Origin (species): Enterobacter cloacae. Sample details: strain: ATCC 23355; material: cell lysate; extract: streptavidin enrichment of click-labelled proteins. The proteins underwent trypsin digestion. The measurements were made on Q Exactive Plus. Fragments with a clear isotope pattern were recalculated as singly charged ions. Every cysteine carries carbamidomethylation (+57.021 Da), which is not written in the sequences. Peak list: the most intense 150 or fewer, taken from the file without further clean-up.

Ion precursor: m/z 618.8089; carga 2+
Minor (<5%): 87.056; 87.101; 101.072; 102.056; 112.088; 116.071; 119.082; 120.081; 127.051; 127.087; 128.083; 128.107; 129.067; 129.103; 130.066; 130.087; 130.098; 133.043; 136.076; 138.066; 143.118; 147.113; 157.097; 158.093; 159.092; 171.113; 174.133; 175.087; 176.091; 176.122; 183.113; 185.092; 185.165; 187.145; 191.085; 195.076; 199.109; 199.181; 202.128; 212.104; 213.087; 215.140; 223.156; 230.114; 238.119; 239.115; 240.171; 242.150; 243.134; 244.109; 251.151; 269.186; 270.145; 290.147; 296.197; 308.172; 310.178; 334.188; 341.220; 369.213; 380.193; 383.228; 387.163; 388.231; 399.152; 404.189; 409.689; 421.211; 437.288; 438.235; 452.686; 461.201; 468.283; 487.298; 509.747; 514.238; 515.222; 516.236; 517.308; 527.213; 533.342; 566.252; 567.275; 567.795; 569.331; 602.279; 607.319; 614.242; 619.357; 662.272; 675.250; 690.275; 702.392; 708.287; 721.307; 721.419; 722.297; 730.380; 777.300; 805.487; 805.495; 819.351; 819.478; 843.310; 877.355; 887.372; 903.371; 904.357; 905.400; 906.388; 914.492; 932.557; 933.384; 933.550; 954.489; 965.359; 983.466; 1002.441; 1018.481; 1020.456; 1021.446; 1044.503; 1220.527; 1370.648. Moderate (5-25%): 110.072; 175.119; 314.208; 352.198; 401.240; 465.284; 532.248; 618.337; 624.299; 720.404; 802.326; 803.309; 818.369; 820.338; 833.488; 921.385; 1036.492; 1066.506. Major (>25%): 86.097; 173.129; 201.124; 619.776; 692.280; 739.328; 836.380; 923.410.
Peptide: SLISPN[Deamidated]GEQYK (prob. 0.99)
Mods: deamidation on N6; Chemical formula: C54H85N13O20; Calculated monoisotopic mass: 1235.6034 Da; Mass error: -0.1 ppm; Matched intensity: 54%; From protein: Aerobic respiration control protein ArcA (arcA, A0A7H8UA46); Protein positions: 150-160; Observed mass: 1235.603 Da; Residues whose order the peaks leave open: S1-L2
Peak identities: 86.097 -> Imm-L/I; 87.101 -> Imm-L/I iso1; 101.072 -> Imm-Q; 102.056 -> Imm-E; 129.103 -> y1-H2O; 130.087 -> y1-NH3; 136.076 -> Imm-Y; 147.113 -> y1; 157.097 -> int SP-CO; 173.129 -> a2; 174.133 -> a2 iso1; 183.113 -> b2-H2O; 185.092 -> int SP; 201.124 -> b2; 202.128 -> b2 iso1; 213.087 -> int PN[Deamidated]; 296.197 -> b3-H2O; 310.178 -> y2; 314.208 -> b3; 383.228 -> b4-H2O; 399.152 -> int PN[Deamidated]GE; 401.240 -> b4; 409.689 -> y7-H2O++; 421.211 -> y3-NH3; 438.235 -> y3; 509.747 -> y9-H2O++; 527.213 -> int PN[Deamidated]GEQ; 567.275 -> y4; 624.299 -> y5; 690.275 -> int PN[Deamidated]GEQY; 722.297 -> y6-NH3; 739.328 -> y6; 818.369 -> y7-H2O; 819.351 -> y7-NH3; 836.380 -> y7; 905.400 -> y8-H2O; 906.388 -> y8-NH3; 923.410 -> y8; 1018.481 -> y9-H2O; 1036.492 -> y9